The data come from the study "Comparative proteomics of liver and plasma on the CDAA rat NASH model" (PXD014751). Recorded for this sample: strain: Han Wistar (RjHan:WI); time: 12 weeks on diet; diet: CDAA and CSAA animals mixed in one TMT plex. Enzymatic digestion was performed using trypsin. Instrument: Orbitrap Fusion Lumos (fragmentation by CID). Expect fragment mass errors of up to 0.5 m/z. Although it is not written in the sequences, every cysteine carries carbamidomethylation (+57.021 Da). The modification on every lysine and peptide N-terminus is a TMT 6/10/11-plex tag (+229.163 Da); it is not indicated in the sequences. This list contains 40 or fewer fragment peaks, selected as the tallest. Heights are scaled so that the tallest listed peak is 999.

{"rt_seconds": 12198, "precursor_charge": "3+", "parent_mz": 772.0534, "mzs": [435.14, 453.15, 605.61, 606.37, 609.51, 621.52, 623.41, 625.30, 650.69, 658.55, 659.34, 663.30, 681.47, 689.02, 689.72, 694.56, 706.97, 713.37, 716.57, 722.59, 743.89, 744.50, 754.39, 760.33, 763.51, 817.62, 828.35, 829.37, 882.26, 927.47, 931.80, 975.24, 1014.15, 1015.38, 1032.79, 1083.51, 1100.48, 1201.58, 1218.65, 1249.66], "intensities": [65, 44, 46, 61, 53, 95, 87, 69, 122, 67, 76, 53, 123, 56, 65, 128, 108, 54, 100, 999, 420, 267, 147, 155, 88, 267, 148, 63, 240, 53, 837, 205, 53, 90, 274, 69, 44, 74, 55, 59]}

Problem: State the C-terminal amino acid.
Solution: It is methionine (M).

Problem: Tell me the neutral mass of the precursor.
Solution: 2313.138 Da, from (m/z − 1.00728) × 3.

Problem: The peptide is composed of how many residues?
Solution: Number of residues: 16.

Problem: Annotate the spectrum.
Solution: 435.14 -> y4-H2O | 453.15 -> y4 | 663.30 -> y6-H2O | 681.47 -> y6 | 694.56 -> b8 2+ | 743.89 -> b9 2+ | 817.62 -> b10 2+ | 828.35 -> y7 | 829.37 -> y7 iso1 | 882.26 -> b11 2+ | 927.47 -> y8 | 931.80 -> b12 2+ | 975.24 -> b13 2+ | 1032.79 -> b14 2+

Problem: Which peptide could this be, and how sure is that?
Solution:
* DLQEDKEAVFEVSDTM | firm, 99%

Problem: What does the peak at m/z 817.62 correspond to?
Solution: m/z 817.62 = b10 2+; the first 10 residues (DLQEDKEAVF), charge 2+.

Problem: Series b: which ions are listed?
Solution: b8, b9, b10, b11, b12, b13 and b14.

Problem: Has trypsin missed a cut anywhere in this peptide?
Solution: Missed cleavage count: 1; located after K6.

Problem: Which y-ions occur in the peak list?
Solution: y4, y6, y7 and y8.